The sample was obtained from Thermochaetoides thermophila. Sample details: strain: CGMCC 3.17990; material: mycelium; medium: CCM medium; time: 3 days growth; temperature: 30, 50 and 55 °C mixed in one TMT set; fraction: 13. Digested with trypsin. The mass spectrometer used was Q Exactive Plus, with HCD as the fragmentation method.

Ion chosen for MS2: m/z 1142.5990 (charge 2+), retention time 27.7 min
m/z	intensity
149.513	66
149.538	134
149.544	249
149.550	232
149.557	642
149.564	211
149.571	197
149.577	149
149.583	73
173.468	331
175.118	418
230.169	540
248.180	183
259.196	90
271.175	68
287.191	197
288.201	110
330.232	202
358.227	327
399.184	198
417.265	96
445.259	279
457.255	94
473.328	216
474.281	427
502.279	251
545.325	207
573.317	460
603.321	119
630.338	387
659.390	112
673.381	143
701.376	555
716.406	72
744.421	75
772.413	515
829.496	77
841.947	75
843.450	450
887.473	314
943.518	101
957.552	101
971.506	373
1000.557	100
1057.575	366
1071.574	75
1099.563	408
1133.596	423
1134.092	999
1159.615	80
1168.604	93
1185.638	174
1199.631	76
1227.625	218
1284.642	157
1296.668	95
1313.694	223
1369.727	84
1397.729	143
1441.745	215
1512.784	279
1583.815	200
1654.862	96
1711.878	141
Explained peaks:
- y1, 175.12
- y2, 288.20
- y3, 474.28
- y4, 603.32
- y5, 716.41
- y7, 887.47
- y8, 1000.56
- y9, 1057.58
- y10, 1185.64
- y11, 1313.69
- y12, 1441.75
- y13, 1512.78
- y14, 1583.82
- y15, 1654.86
- y16, 1711.88
- b1, 287.19
- b2, 358.23
- b3, 445.26
- b4, 502.28
- b5, 573.32
- b6, 630.34
- b7, 701.38
- b8, 772.41
- b9, 843.45
- b10, 971.51
- b11, 1099.56
- b12, 1227.63
- b13, 1284.64
- b14, 1397.73
- y2-NH3, 271.18
- y3-NH3, 457.26
- y10-NH3, 1168.60
- y11-NH3, 1296.67
- a1, 259.20
- a2, 330.23
- a3, 417.27
- a5, 545.33
- a7, 673.38
- a8, 744.42
- a10, 943.52
- a11, 1071.57
- a12, 1199.63
- a14, 1369.73
- parent-H2O++, 1133.60
- parent-NH3++, 1134.09
- tag ion, 230.17
Suggested sequence: [+229.1629]-GASGAGAAAQQQGLGNLEWLR
Certainty: 99%
PTMs: a TMT 6/10/11-plex tag on the N-terminus
Elemental formula: C95[13C]4H159N30[15N]O31
Calculated mass: 2283.1923 Da
Share of listed intensity explained: 77%
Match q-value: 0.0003
Protein: UV excision repair protein RAD23 (CTHT_0025730, G0S673)
Residues: 237-257
Order not fixed by the main ion series: G15-N16